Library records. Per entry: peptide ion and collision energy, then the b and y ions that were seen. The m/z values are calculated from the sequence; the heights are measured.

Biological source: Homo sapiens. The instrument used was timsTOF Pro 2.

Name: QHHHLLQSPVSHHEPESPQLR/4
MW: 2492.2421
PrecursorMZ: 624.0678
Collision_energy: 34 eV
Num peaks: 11
546.78 45 y9++
653.33 51 b5
658.82 16 y11++
708.35 68 y12++
756.88 100 y13++
826.44 39 y7
864.43 67 y15++
955.48 24 y8
977.51 62 y17++
981.50 39 b8
1316.63 27 y11

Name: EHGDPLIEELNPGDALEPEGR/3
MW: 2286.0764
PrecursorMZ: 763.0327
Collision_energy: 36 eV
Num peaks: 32
381.69 46 b7++
439.16 34 b4
446.21 55 b8++
458.24 43 y4
472.23 50 y9++
510.74 42 b9++
520.75 100 y10++
536.21 32 b5
567.28 63 b10++
577.78 58 y11++
587.28 47 y5
624.30 42 b11++
649.29 68 b6
700.36 29 y6
701.34 19 b13++
762.38 55 b7
763.36 52 y14++
771.40 64 y7
794.37 30 b15++
876.44 64 y16++
886.43 20 y8
891.42 38 b8
924.97 35 y17++
943.45 42 y9
963.96 38 b18++
1020.46 83 b9
1040.50 52 y10
1133.55 7 b10
1154.54 29 y11
1247.59 23 b11
1267.63 13 y12
1396.67 25 y13

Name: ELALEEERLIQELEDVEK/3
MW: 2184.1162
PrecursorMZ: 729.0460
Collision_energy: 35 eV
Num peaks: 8
598.83 100 b10++
619.29 35 y5
686.38 49 y11++
732.38 34 y6
861.42 28 y7
879.94 61 y14++
972.00 59 y16++
989.48 33 y8